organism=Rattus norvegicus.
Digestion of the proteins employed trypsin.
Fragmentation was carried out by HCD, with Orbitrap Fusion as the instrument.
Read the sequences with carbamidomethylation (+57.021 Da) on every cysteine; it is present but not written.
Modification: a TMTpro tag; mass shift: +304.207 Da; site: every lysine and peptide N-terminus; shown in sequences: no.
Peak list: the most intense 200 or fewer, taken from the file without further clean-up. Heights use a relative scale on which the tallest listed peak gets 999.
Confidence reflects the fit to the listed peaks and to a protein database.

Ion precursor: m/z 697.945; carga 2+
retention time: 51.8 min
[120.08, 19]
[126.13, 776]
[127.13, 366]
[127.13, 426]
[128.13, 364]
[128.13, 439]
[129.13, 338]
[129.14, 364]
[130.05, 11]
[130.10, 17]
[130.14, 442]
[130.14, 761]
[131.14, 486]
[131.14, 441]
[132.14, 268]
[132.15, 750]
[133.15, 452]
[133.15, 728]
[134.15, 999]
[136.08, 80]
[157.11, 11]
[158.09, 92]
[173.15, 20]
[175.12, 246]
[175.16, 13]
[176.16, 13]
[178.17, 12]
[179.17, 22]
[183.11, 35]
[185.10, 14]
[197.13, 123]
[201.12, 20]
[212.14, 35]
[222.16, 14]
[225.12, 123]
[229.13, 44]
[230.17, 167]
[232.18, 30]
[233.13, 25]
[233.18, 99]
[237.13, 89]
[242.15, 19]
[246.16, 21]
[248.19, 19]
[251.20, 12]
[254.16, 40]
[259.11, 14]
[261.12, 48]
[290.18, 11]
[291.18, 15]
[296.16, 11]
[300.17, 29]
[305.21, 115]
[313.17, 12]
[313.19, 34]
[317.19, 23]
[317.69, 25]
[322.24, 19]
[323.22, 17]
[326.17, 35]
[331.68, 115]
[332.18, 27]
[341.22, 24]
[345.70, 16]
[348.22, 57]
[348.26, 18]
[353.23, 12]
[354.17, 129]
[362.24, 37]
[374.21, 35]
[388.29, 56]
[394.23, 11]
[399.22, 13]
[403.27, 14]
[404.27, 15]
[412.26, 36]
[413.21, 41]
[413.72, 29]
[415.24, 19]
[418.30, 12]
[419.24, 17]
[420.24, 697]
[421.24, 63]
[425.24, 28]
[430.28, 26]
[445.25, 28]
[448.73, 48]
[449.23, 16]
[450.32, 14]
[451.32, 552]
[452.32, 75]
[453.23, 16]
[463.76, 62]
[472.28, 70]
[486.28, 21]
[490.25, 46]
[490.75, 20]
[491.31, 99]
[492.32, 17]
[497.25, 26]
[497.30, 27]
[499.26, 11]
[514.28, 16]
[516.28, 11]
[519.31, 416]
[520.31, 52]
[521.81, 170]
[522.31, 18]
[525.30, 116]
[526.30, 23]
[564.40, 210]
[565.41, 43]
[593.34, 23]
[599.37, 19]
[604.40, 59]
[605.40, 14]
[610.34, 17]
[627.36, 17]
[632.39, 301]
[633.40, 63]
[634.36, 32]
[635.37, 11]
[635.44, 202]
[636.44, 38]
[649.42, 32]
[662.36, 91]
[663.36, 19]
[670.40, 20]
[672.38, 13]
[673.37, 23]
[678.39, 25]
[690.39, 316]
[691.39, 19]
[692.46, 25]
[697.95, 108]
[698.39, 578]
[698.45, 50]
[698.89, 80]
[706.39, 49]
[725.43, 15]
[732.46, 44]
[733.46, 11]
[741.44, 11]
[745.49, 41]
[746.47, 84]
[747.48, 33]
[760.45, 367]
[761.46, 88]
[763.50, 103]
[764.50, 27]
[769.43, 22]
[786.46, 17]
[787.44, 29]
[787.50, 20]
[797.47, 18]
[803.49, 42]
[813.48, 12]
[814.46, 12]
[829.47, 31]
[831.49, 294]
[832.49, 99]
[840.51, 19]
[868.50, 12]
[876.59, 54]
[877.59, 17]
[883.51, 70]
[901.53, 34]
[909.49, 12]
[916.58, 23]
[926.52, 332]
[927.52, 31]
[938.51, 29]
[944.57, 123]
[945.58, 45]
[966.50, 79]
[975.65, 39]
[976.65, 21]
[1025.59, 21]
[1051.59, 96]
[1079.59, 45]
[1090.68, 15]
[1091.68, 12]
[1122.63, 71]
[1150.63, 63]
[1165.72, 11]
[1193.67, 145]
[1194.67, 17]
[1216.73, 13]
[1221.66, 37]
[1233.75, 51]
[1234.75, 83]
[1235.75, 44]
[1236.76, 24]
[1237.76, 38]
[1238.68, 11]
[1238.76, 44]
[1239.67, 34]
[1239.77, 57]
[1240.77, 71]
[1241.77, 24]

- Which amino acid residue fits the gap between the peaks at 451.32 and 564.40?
  For a gap of 113.08, the match is leucine or isoleucine (L/I), with residue mass 113.08.

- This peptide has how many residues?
  Peptide length = 7 residues.

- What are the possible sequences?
  DVIQAIK
Certainty: very strong

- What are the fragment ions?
  126.13 reporter ion, 127.13 reporter ion, 127.13 reporter ion, 128.13 reporter ion, 128.13 reporter ion, 129.13 reporter ion, 129.14 reporter ion, 130.14 reporter ion, 130.14 reporter ion, 131.14 reporter ion, 131.14 reporter ion, 132.14 reporter ion, 132.15 reporter ion, 133.15 reporter ion, 133.15 reporter ion, 134.15 reporter ion, 242.15 int IQ, 305.21 whole tag, 313.19 int IQA, 341.22 int VIQ, 412.26 int VIQA, 420.24 b(1), 421.24 b(1) M+1, 451.32 y(1), 452.32 y(1) M+1, 491.31 a(2), 492.32 a(2) M+1, 519.31 b(2), 520.31 b(2) M+1, 564.40 y(2), 565.41 y(2) M+1, 604.40 a(3), 605.40 a(3) M+1, 632.39 b(3), 633.40 b(3) M+1, 635.44 y(3), 636.44 y(3) M+1, 697.95 precursor^2, 698.45 precursor^2 M+1, 732.46 a(4), 733.46 a(4) M+1, 745.49 y(4)-H2O, 746.47 y(4)-NH3, 747.48 y(4)-NH3 M+1, 760.45 b(4), 761.46 b(4) M+1, 763.50 y(4), 764.50 y(4) M+1, 803.49 a(5), 813.48 b(5)-H2O, 814.46 b(5)-NH3, 831.49 b(5), 832.49 b(5) M+1, 876.59 y(5), 877.59 y(5) M+1, 916.58 a(6), 944.57 b(6), 945.58 b(6) M+1, 975.65 y(6), 976.65 y(6) M+1

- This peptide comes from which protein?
  1-phosphatidylinositol 4,5-bisphosphate phosphodiesterase beta-4 (Plcb4, Q9QW07), residues 387 to 393; it is shared, with other genes numbering 1.